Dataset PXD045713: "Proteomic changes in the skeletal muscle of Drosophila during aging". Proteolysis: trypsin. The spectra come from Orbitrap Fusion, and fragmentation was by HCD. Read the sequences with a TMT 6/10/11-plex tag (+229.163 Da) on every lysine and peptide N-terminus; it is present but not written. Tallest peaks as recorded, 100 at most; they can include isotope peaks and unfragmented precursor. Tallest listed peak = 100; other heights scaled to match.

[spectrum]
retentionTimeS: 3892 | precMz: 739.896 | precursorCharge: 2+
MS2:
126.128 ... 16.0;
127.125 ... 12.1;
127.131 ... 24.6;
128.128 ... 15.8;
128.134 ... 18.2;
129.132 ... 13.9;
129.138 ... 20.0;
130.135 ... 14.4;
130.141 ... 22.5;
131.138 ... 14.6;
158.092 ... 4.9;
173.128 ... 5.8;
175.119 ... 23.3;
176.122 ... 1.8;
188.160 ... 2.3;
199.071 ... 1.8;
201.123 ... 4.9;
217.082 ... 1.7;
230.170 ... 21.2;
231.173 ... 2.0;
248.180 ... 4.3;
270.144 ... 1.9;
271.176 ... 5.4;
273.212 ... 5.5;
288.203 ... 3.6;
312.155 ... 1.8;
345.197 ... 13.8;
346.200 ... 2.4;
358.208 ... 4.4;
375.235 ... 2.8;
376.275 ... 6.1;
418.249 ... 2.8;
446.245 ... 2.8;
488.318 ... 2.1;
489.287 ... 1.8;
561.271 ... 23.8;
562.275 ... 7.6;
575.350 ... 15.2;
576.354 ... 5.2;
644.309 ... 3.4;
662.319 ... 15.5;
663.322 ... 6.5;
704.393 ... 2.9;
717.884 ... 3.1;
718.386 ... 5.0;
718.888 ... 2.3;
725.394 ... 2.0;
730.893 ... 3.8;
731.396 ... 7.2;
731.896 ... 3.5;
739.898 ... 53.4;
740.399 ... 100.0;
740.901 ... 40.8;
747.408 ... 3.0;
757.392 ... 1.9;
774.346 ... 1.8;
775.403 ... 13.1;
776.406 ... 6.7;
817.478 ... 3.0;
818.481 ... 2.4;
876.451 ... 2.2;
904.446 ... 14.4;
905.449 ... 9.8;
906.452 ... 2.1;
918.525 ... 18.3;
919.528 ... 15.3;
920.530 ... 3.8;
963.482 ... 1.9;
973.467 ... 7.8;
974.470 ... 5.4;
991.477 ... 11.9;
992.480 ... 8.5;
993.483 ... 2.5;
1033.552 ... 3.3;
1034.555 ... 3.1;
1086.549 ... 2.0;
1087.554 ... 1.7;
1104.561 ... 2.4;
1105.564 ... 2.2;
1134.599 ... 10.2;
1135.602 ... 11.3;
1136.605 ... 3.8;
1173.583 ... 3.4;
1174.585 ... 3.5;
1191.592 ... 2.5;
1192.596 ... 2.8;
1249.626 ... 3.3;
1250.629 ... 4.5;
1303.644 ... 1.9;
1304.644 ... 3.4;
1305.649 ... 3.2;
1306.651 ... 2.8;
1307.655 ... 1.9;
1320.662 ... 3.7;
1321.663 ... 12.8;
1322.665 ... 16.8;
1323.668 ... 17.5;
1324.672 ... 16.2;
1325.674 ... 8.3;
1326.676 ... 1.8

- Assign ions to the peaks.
  p 2+ (739.898); tag reporter (127.131); b3 (561.271); y1 (175.119); tag reporter (130.141); whole tag (230.170); tag reporter (129.138); y8 (918.525); tag reporter (128.134); tag reporter (126.128); tag reporter (128.128); b4 (662.319); y8 M+1 (919.528); y5 (575.350); tag reporter (131.138); tag reporter (130.135); b6 (904.446); tag reporter (129.132); b1 (345.197); b5 (775.403); tag reporter (127.125); b7 (991.477); y10 M+1 (1135.602); y10 (1134.599); b6 M+1 (905.449); b7 M+1 (992.480); b7-H2O (973.467); b3 M+1 (562.275); b5 M+1 (776.406); b4 M+1 (663.322); SL-CO internal (173.128); y2-NH3 (271.176); b7-H2O M+1 (974.470); y5 M+1 (576.354); y1-NH3 (158.092); SL internal (201.123); y3-NH3 (358.208); y8 M+2 (920.530); y10 M+2 (1136.605); p-H2O 2+ (730.893); y2 (288.203); b9-H2O M+1 (1174.585); b9-H2O (1173.583); b4-H2O (644.309); y9 (1033.552); y9 M+1 (1034.555); a5 (747.408); y7 (817.478); y6 (704.393); b2 (446.245); a2 (418.249); b9 M+1 (1192.596); y3 (375.235); b9 (1191.592); b7 M+2 (993.483); b8 (1104.561); y7 M+1 (818.481); b1 M+1 (346.200); b8 M+1 (1105.564); a6 (876.451); y4 (488.318); b6 M+2 (906.452); b8-H2O (1086.549); whole tag M+1 (231.173); a7 (963.482); b5-H2O (757.392); TD-H2O internal (199.071); y1 M+1 (176.122); TD internal (217.082); b8-H2O M+1 (1087.554)

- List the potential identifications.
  {"DTDTLESLSLR": "high, 99%"}